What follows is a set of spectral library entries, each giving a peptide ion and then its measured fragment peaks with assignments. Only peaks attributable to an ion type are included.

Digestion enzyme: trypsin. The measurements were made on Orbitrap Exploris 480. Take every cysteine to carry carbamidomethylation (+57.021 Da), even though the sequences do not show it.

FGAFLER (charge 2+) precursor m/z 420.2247
120.081   88 <F immonium>;
175.119   13 <y1>;
177.102   9 <a2>;
191.118   3 <AF-CO internal>;
205.097   22 <b2>;
219.113   1 <AF internal>;
233.165   3 <FL-CO internal>;
243.135   1 <LE internal>;
261.160   1 <FL internal>;
276.135   8 <b3>;
287.135   3 <y2-NH3>;
304.162   4 <y2>;
389.218   1 <GAFL internal>;
400.218   3 <y3-NH3>;
417.245   14 <y3>;
547.287   2 <y4-NH3>;
564.313   31 <y4>;
635.350   37 <y5>;
675.345   3 <y6-NH3>;
692.372   100 <y6>
Confidence: high

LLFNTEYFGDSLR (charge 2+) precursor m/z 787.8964
120.081   39 <F immonium>;
136.076   6 <Y immonium>;
175.119   11 <y1>;
199.181   54 <a2>;
201.124   3 <SL internal>;
213.087   2 <TE-H2O internal>;
227.176   38 <b2>;
231.098   2 <TE internal>;
233.165   5 <LF-CO internal>;
234.124   3 <FN-CO internal>;
261.159   5 <LF internal>;
262.119   14 <FN internal>;
288.203   3 <y2>;
316.150   3 <DSL internal>;
363.167   6 <FNT internal>;
373.172   2 <GDSL internal>;
374.242   5 <b3>;
375.202   2 <LFN internal>;
375.235   25 <y3>;
376.152   1 <TEY-H2O internal>;
394.161   1 <TEY internal>;
476.251   2 <LFNT internal>;
490.262   4 <y4>;
492.209   1 <FNTE internal>;
530.256   1 <y5-NH3>;
547.283   33 <y5>;
677.323   3 <y6-NH3>;
694.352   53 <y6>;
701.355   1 <b6-NH3>;
840.391   3 <y7-NH3>;
857.414   93 <y7>;
968.448   7 <y8-H2O>;
986.457   69 <y8>;
1069.494   15 <y9-H2O>;
1087.505   82 <y9>;
1183.539   16 <b10-NH3>;
1184.525   30 <y10-NH3>;
1201.548   96 <y10>;
1330.604   10 <y11-H2O>;
1331.593   29 <y11-NH3>;
1348.616   100 <y11>;
1444.679   3 <y12-NH3>;
1461.699   7 <y12>
Confidence: high

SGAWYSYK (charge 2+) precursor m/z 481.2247
117.066   32 <a2>;
129.102   43 <y1-H2O>;
130.086   18 <y1-NH3>;
136.076   36 <Y immonium>;
145.061   76 <b2>;
147.113   41 <y1>;
159.092   65 <W immonium>;
198.087   5 <b3-H2O>;
216.098   14 <b3>;
223.108   7 <YS-CO internal>;
230.129   10 <AW-CO internal>;
251.103   7 <YS internal>;
258.124   18 <AW internal>;
292.166   5 <y2-H2O>;
310.176   34 <y2>;
315.146   7 <GAW internal>;
322.155   9 <WY-CO internal>;
350.150   6 <WY internal>;
373.679   2 <y5++>;
374.182   5 <a4>;
379.197   4 <y3-H2O>;
397.208   61 <y3>;
402.177   4 <b4>;
419.170   5 <WYS-H2O internal>;
421.188   4 <AWY internal>;
437.182   12 <WYS internal>;
508.217   4 <AWYS internal>;
542.262   11 <y4-H2O>;
547.228   2 <b5-H2O>;
560.271   100 <y4>;
565.239   4 <b5>;
728.342   3 <y5-H2O>;
729.326   24 <y5-NH3>;
746.350   80 <y5>;
817.388   36 <y6>;
874.409   34 <y7>
Confidence: high

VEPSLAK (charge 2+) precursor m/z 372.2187
129.102   100 <y1-H2O>;
130.086   14 <y1-NH3>;
147.113   41 <y1>;
201.123   35 <a2>;
218.150   9 <y2>;
229.118   12 <b2>;
298.176   9 <a3>;
331.234   5 <y3>;
369.214   7 <PSLA internal>;
418.267   8 <y4>;
497.306   1 <y5-H2O>;
515.318   44 <y5>;
626.350   2 <y6-H2O>;
644.359   1 <y6>
Confidence: high

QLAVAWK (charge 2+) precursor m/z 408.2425
129.102   46 <y1-H2O>;
130.086   35 <y1-NH3>;
147.113   100 <y1>;
159.092   25 <W immonium>;
214.155   12 <a2>;
224.140   8 <b2-H2O>;
225.123   4 <b2-NH3>;
242.150   7 <b2>;
284.197   1 <LAV internal>;
296.161   6 <b3-NH3>;
315.182   2 <y2-H2O>;
316.167   4 <y2-NH3>;
333.192   26 <y2>;
394.244   11 <b4-H2O>;
395.229   3 <b4-NH3>;
404.229   43 <y3>;
428.230   2 <AVAW internal>;
465.282   29 <b5-H2O>;
503.297   22 <y4>;
574.334   40 <y5>;
669.378   1 <b6>;
687.419   4 <y6>
Confidence: high